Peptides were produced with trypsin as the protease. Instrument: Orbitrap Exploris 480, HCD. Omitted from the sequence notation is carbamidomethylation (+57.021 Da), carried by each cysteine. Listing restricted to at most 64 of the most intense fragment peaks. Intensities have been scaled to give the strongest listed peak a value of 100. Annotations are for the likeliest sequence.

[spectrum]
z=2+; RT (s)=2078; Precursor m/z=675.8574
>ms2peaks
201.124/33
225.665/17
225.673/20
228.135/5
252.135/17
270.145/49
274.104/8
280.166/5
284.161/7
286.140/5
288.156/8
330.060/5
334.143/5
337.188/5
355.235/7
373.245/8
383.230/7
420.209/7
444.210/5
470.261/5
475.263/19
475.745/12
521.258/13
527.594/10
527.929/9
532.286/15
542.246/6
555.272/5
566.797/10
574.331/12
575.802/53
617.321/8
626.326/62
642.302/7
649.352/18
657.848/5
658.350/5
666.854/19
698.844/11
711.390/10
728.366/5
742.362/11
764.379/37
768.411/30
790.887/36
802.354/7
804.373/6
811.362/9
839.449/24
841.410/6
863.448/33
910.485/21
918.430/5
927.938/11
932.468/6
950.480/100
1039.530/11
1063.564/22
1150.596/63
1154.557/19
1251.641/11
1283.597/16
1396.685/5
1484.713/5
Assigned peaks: b(2)+ = 201.124, b(3)-H2O+ = 270.145, internal-SGE = 274.104, b(3)+ = 288.156, b(4)-H2O+ = 383.230, y(4)+ = 420.209, b(5)-H2O+ = 470.261, y(9)++ = 475.745, y(5)+ = 521.258, y(10)++ = 532.286, y(11)-H2O++ = 566.797, y(11)++ = 575.802, y(12)-H2O++ = 617.321, y(12)++ = 626.326, y(6)+ = 649.352, prec-H2O++ = 666.854, y(7)+ = 764.379, y(8)+ = 863.448, y(9)-H2O+ = 932.468, y(9)+ = 950.480, y(10)+ = 1063.564, y(11)+ = 1150.596, y(12)+ = 1251.641
Ranking:
#1 VTSLSVDKTSGEK, 99%
Molecular formula: C56H99N15O23
Theoretical neutral mass: 1349.7038 Da
Error: -2.6 ppm
Share of listed intensity explained: 58%
Bonds covered: 9 of 12
Neutral mass: 1349.700 Da
Cleavage: one end was not made by the enzyme
Residues the ladder does not order: S10-K13